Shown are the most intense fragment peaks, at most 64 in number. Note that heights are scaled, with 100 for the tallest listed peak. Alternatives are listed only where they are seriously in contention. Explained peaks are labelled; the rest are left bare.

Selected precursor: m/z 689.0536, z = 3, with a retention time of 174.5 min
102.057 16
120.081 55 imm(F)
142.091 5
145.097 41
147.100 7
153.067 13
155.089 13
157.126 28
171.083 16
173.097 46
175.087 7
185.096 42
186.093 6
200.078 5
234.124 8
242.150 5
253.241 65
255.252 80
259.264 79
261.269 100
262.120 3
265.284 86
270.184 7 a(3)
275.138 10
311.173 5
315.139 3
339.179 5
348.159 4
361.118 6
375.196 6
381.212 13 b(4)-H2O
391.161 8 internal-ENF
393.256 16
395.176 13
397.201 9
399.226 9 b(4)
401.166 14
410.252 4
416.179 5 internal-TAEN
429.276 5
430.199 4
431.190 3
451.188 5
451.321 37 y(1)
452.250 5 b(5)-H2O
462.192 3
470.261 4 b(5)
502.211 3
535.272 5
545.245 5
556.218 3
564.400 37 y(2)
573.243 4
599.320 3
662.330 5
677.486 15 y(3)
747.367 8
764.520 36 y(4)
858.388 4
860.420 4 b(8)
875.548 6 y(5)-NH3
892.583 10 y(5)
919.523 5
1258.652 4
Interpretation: [Acetyl]-AALTAENFEALQSLLK[TMTpro] - almost certain, 99%
Formula: C87[13C]7H154N20[15N]2O29
Calculated monoisotopic mass: 2064.1428 Da
Precursor mass error: -1.8 ppm
Intensity explained: 23%
Bonds covered: 8 of 15
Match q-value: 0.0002
Neutral mass: 2064.139 Da

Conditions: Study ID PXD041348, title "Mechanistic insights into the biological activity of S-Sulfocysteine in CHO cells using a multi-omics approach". Sample from Cricetulus griseus. Proteolytic enzyme: trypsin. Acquisition instrument: timsTOF Pro.